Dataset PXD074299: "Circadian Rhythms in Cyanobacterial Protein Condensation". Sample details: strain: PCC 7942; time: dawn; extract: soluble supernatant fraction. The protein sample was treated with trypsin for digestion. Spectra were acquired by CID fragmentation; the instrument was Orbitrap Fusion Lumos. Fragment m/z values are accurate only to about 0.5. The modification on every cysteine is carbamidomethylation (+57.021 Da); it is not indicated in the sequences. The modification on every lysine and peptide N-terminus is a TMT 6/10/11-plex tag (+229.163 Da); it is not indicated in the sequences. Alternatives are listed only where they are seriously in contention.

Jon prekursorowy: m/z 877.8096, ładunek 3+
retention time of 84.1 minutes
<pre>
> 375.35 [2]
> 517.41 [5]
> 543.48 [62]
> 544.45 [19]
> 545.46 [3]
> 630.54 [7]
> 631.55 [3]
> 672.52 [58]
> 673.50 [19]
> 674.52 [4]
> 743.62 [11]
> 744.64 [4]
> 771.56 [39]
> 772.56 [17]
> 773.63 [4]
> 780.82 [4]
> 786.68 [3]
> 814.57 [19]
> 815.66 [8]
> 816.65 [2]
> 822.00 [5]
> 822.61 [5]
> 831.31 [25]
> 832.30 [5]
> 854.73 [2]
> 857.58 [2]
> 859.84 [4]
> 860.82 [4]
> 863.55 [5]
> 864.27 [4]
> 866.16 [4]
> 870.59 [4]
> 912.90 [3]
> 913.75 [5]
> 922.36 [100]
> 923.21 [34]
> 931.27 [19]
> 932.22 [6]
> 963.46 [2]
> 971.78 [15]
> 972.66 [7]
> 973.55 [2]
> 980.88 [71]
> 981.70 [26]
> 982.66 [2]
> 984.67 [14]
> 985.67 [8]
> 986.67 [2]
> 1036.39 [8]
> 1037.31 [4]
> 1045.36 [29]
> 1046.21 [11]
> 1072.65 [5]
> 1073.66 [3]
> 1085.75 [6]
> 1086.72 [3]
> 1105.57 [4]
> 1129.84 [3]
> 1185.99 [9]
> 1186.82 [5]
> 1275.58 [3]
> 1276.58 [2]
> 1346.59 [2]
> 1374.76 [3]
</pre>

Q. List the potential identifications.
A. SSILLAGLTCEGQTTVVEPALSR
How sure: 0.99

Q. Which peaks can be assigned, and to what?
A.
375.35 → y3
517.41 → b3
543.48 → y5
544.45 → y5 M+1
630.54 → b4
631.55 → b4 M+1
672.52 → y6
673.50 → y6 M+1
743.62 → b5
744.64 → b5 M+1
771.56 → y7
772.56 → y7 M+1
786.68 → a6
814.57 → b6
815.66 → b6 M+1
831.31 → b14++
870.59 → y8
922.36 → b16-H2O++
931.27 → b16++
971.78 → y9 or b17-H2O++
980.88 → b17++
984.67 → b8
985.67 → b8 M+1
1036.39 → b18-H2O++
1045.36 → b18++
1072.65 → y10
1073.66 → y10 M+1
1085.75 → b9
1086.72 → b9 M+1
1185.99 → b21++
1374.76 → b11

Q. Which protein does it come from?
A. 3-phosphoshikimate 1-carboxyvinyltransferase (aroA, Q31RQ5), residues 190 to 212.